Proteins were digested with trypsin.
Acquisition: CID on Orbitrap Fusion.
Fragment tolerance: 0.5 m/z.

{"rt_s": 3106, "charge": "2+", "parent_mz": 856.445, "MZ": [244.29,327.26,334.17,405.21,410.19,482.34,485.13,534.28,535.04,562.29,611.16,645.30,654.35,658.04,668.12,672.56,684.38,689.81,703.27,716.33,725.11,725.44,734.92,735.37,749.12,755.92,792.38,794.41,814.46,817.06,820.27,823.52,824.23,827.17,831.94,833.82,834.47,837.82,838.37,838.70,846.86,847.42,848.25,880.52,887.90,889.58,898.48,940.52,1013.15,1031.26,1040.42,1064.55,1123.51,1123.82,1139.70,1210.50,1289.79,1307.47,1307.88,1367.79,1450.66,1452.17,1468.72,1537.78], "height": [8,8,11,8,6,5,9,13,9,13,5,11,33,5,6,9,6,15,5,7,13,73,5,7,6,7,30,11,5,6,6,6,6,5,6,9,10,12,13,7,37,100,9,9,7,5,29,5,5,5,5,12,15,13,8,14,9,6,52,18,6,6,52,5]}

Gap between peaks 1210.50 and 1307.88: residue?
Delta = 97.38; match: proline (P) (residue mass 97.05).

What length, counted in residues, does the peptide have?
16 amino acid residues.

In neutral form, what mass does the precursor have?
1710.875 Da, from (m/z − 1.00728) × 2.

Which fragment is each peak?
mz,ion
244.29,y2 +PK
672.56,y6
898.48,y8 +PE
1123.51,y10 +PK
562.29,y10++
1210.50,y11 +S
1307.88,y12 +P
654.35,y12++
689.81,y13++ +A
725.44,y14++ +A
334.17,b3 +FDA
405.21,b4 +A
814.46,b8
1040.42,b10 +PE
1139.70,b11 +V
1367.79,b13 +VE
684.38,b13++
1468.72,b14 +T
734.92,b14++
327.26,y3-H2O
880.52,y8-H2O
1289.79,y12-H2O
1450.66,b14-H2O
1537.78,a15
847.42,precursor-H2O++

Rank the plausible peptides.
FDAAPSPKPEVVETPK, probability 99%

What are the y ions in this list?
y2, y6, y8, y10, y11, y12, y13 and y14.

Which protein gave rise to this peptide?
TolA protein (AB1Y20_022937, A0AB34JES2), residues 357 to 372.